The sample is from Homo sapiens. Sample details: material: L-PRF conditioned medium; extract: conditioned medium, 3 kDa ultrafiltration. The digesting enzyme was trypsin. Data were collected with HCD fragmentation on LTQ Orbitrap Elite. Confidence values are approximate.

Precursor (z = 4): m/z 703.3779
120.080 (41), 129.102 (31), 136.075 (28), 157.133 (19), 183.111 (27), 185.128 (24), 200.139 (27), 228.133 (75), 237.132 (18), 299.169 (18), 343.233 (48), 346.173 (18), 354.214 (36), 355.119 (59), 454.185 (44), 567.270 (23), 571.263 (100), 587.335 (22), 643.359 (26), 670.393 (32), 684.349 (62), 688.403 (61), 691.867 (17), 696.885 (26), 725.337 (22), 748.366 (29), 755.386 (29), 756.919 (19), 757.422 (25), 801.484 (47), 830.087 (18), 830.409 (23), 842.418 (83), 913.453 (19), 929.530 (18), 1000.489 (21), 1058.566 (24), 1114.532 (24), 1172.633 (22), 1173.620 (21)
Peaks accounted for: 354.214 y3 | 571.263 y5 | 684.349 y6 | 755.386 y7 | 842.418 y8 | 913.453 y9 | 1000.489 y10 | 1114.532 y11 | 343.233 b3 | 688.403 b6 | 801.484 b7 | 1172.633 b10 | 643.359 b11 2+ | 756.919 b13 2+ | 670.393 b6-H2O | 691.867 b12-NH3 2+ | 157.133 int LA-CO | 185.128 int LA | 200.139 int NL-CO | 228.133 int NL | 237.132 int HV | 299.169 int NLA | 346.173 int TPF | 355.119 int GC[Carbamidomethyl]H | 454.185 int GC[Carbamidomethyl]HV | 120.080 imm. F | 757.422 b13 2+ isotope
Proposed peptides:
1. KLTPFTIQENLNLALNSASAIGC[Carbamidomethyl]HVV: 0.99
Modified residues: carbamidomethylation on C23
Molecular formula: C124H204N34O38S
Monoisotopic mass: 2809.4796 Da
Precursor mass error: +1.0 ppm
Bond coverage: 14 of 25
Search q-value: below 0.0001
Protein: Plastin-2 (LCP1, P13796)
Location: 184-209
Neutral mass: 2809.482 Da
Peptide ends: one end was not made by the enzyme
Residues the ladder does not order: K1-T3, P4-T6, Q8-N10, N12-L13, A14-L15, G22-C23, H24-V26